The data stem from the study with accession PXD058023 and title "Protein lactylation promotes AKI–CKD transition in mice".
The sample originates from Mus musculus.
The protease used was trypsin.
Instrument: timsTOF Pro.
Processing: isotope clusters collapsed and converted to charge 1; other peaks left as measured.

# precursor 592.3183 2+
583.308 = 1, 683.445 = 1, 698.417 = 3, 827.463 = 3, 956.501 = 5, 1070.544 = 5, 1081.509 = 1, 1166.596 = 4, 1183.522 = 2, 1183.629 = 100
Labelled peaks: 698.417 (y5); 827.463 (y6); 956.501 (y7); 1070.544 (y8); 583.308 (p-H2O^2); 1183.629 (p)
First choice: LNEELK(+86.04)SHK (confidence 35%)